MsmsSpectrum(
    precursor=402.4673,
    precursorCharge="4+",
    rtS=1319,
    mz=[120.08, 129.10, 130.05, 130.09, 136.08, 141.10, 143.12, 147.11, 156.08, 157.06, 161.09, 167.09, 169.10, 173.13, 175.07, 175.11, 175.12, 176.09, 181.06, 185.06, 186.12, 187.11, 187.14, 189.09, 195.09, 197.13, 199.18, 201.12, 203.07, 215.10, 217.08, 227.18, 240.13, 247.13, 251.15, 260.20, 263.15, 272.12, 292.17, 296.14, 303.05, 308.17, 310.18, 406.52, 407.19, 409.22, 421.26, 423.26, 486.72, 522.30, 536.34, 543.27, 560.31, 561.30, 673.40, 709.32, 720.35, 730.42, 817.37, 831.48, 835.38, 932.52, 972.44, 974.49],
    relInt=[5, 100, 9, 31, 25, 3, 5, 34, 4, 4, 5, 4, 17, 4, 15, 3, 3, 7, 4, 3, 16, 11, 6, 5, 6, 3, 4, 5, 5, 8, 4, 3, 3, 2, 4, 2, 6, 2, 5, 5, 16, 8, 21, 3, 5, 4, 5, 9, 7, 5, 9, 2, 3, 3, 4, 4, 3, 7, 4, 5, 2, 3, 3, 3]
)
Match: VDSGKSTTTGHLIYK
P(correct): 0.99
Error: +2.4 ppm | Intensity explained: 56% | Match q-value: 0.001 | Measured neutral mass: 1605.840 Da | Peptide ends: one end was not made by the enzyme | Order not shown by the fragments: V1-D2, S3-T7
Assigned peaks:
| m/z | ion |
|---|---|
| 129.10 | y1-H2O |
| 147.11 | y1 |
| 130.09 | y1-NH3 |
| 136.08 | immonium Y |
| 310.18 | y2 |
| 187.11 | a2 |
| 423.26 | y3 |
| 536.34 | y4 |
| 215.10 | b2 |
| 308.17 | int. GHL |
| 730.42 | y6 |
| 831.48 | y7 |
| 296.14 | int. TGH |
| 421.26 | int. GHLI |
| 292.17 | y2-H2O |
| 409.22 | int. TGHL |
| 673.40 | y5 |
| 932.52 | y8 |

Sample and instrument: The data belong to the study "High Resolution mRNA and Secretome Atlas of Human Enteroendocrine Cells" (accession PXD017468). Organism: Homo sapiens. Sample details: material: organoid conditioned medium; treatment: forskolin; dose: 10 µM; time: 24 h secretion after 5 days differentiation; extract: 10 kDa filtrate, endogenous peptides. Protein digestion was performed with trypsin. Mass spectrometer Q Exactive HF, fragmentation HCD.